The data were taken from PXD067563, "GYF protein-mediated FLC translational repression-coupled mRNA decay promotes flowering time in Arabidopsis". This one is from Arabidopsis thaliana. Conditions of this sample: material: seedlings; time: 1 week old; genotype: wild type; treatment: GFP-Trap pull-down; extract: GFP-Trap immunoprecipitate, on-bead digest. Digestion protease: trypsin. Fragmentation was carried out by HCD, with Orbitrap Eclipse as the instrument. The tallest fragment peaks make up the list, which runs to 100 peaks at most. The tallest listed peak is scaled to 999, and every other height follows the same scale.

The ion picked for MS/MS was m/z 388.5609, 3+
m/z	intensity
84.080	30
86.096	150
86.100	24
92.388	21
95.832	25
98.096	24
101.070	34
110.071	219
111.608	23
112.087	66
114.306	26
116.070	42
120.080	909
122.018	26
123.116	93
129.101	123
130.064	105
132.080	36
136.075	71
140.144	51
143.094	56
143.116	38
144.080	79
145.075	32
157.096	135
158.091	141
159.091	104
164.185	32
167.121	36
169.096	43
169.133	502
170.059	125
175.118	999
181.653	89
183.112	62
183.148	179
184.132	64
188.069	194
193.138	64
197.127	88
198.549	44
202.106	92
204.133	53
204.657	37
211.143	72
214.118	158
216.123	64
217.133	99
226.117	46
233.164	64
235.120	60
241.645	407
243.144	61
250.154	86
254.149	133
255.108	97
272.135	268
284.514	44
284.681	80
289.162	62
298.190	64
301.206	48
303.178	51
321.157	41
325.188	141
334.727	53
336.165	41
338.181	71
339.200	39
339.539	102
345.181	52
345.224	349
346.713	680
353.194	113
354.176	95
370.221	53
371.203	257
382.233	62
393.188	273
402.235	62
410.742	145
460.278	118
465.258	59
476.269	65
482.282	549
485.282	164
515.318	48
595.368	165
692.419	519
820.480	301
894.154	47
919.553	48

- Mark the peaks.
  y1+ (175.118) | y3+ (345.224) | y4+ (482.282) | y4++ (241.645) | y5+ (595.368) | y5++ (298.190) | y6+ (692.419) | y6++ (346.713) | y7++ (382.233) | y8+ (820.480) | y8++ (410.742) | y9+ (919.553) | y9++ (460.278) | y10+++ (339.539) | y1-NH3+ (158.091) | y4-NH3+ (465.258) | y8-NH3++ (402.235) | a2+ (217.133) | internal-VG-CO (129.101) | internal-VG (157.096) | internal-AP (169.096) | internal-PV-CO (169.133) | internal-PI-CO (183.148) | internal-PV (197.127) | internal-PI (211.143) | internal-GAP (226.117) | internal-PVG (254.149) | internal-PVGA (325.188) | internal-GAPI (339.200) | imm. L/I (86.096) | imm. H (110.071) | imm. R-NH3 (112.087) | imm. F (120.080)

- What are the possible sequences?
  FPVGAPIHGIR
Confidence: almost certain